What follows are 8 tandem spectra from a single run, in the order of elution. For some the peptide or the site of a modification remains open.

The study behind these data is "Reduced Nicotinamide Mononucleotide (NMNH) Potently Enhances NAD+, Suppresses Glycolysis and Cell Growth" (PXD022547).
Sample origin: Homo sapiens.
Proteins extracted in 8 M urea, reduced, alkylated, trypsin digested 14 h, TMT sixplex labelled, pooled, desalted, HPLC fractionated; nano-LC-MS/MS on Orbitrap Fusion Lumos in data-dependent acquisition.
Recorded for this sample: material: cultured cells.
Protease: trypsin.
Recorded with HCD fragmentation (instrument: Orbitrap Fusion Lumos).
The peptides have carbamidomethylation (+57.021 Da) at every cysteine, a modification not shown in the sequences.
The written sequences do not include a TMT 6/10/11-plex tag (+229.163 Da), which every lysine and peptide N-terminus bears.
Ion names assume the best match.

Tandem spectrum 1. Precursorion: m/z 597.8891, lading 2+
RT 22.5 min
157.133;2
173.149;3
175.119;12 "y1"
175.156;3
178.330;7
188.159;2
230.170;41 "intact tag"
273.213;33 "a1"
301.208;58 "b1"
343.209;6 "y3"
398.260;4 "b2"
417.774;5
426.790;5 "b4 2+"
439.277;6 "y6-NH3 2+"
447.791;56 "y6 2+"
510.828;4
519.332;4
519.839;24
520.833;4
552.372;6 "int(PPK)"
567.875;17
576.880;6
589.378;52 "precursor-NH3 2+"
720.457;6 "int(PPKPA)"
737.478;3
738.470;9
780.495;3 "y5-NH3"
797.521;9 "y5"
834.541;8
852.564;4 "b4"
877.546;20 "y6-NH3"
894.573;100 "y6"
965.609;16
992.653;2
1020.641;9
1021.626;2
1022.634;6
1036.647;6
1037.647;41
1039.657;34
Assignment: APPKPAR
Certainty: 0.40
Other candidates: -

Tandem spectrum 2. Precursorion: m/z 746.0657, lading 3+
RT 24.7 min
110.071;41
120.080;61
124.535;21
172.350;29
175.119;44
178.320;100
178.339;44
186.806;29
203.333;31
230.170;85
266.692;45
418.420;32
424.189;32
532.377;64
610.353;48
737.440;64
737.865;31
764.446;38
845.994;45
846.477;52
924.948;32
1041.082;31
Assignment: not identified

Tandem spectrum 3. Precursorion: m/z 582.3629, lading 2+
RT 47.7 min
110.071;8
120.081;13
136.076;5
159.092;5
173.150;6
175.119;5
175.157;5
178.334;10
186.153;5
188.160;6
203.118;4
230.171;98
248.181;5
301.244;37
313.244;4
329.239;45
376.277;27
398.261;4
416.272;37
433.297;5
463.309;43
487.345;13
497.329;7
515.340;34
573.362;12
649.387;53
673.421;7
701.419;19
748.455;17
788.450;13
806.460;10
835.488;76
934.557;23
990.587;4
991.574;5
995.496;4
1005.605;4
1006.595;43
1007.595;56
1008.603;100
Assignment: none found

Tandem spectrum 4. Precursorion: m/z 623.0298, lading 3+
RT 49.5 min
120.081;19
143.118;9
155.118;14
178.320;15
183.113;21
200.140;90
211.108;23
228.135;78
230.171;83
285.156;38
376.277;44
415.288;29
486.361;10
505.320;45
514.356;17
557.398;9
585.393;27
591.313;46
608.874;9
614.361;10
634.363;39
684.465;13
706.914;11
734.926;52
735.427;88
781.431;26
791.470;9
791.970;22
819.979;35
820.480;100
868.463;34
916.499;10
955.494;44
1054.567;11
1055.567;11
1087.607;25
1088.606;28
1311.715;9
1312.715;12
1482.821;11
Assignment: no confident match

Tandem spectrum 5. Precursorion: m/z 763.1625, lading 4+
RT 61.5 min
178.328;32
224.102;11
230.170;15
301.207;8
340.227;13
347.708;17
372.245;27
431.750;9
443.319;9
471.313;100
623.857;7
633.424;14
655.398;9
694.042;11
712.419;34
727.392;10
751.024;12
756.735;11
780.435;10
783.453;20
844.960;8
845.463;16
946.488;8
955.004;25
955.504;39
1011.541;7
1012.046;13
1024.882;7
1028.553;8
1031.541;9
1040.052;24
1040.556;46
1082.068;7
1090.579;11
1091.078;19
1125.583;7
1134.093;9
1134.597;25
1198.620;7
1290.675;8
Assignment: unidentified

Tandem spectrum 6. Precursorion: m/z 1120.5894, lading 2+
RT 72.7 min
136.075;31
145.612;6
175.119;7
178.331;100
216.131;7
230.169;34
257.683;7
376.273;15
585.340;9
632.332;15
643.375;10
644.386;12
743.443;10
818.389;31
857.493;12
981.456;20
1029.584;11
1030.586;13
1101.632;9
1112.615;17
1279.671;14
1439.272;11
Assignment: none found

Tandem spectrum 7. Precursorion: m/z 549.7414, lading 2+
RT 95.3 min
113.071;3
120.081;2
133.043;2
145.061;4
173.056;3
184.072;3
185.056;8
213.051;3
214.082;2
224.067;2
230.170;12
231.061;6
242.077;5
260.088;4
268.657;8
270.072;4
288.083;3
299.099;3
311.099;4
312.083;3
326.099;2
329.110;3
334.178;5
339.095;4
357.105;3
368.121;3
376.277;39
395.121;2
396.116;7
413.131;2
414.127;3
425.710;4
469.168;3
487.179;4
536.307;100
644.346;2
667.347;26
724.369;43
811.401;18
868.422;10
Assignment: no confident match

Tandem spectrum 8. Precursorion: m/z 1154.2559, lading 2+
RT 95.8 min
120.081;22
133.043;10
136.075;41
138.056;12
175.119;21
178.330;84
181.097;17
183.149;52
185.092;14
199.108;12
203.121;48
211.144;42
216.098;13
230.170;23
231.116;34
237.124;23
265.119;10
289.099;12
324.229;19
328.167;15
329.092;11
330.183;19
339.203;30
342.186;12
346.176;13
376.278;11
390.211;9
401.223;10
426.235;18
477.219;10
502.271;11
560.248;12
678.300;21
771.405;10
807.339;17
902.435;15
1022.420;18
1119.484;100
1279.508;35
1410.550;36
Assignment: none found